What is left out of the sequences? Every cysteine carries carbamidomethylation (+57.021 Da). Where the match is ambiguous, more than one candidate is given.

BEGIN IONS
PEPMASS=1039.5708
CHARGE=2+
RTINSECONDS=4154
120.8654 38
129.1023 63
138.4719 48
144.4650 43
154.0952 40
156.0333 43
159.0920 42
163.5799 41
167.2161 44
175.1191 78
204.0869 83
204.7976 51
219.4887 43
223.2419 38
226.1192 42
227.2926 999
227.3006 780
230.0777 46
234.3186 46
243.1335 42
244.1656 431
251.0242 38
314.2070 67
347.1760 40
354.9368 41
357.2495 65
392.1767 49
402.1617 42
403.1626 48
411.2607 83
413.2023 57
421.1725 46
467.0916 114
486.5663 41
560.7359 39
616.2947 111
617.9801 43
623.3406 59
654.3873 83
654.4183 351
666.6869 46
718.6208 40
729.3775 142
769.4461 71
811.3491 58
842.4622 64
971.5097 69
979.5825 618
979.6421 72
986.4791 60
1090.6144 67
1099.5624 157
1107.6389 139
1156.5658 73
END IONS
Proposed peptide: ITSEGQILEQPLDPSLIPK (near certain, 99%)
Theoretical neutral mass: 2077.1307 Da; Mass error: -1.8 ppm; Explained intensity: 43%; Cleavages seen: 9 of 18; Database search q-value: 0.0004; Order not fixed by the main ion series: I1-Q6, P11-L12, P14-L16, P18-K19
Assigned peaks:
129.1023	y1-H2O
244.1656	y2
314.2070	SLI internal
357.2495	y3
402.1617	SEGQ internal
411.2607	PSLI internal
413.2023	b4-H2O
616.2947	b6
623.3406	PLDPSL internal
654.4183	y6
729.3775	b7
769.4461	y7
842.4622	b8
971.5097	b9
979.5825	y9
1090.6144	y10-NH3
1099.5624	b10
1107.6389	y10

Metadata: The sample comes from Homo sapiens. Proteins were digested with trypsin. Instrument used: Orbitrap Exploris 480. Fragmentation used: HCD.